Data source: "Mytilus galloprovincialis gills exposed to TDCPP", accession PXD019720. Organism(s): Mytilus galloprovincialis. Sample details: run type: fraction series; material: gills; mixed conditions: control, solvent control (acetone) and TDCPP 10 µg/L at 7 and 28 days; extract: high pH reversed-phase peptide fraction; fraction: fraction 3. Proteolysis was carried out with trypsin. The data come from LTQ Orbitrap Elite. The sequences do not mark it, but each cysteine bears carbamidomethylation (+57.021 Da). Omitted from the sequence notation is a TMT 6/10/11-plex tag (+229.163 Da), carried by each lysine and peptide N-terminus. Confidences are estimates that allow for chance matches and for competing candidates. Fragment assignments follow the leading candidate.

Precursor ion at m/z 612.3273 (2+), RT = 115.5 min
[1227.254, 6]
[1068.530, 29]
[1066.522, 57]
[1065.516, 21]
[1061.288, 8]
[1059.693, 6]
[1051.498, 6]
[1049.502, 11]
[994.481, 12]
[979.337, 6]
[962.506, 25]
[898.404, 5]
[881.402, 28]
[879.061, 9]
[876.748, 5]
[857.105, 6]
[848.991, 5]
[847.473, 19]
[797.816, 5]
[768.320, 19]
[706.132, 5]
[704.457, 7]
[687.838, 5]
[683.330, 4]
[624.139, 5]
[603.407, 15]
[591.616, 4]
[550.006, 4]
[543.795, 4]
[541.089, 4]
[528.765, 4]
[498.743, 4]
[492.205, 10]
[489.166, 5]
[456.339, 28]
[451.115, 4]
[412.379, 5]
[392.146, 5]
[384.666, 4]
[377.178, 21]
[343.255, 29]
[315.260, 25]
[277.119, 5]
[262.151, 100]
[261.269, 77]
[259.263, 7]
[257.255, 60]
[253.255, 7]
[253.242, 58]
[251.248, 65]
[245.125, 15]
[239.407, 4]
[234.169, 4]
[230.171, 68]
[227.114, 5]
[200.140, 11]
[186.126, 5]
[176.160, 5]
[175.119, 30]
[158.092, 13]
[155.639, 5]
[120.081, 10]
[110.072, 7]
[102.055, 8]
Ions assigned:
- y1 +R, 175.119
- y2 +S, 262.151
- y3 +D, 377.178
- y4 +D, 492.205
- y6 +FE, 768.320
- y6²⁺, 384.666
- y7 +I, 881.402
- b1 +I, 343.255
- b2 +I, 456.339
- b3 +F, 603.407
- b5 +ED, 847.473
- b6 +D, 962.506
- y1-NH3, 158.092
- y2-NH3, 245.125
- a1, 315.260
- internal FED, 392.146
- immonium E, 102.055
- immonium F, 120.081
- whole tag, 230.171
Candidate: IIFEDDSR
Posterior probability: 99%
PTMs: only the fixed ones
Elemental formula: C51[13C]4H87N12[15N]O18
Calculated mass: 1222.6397 Da
Precursor mass error: +0.3 ppm
Matched intensity: 45%
Source protein: phosphoglucomutase (alpha-D-glucose-1,6-bisphosphate-dependent) (MGAL_10B086985, A0A8B6GQR1)
Order taken from the database: none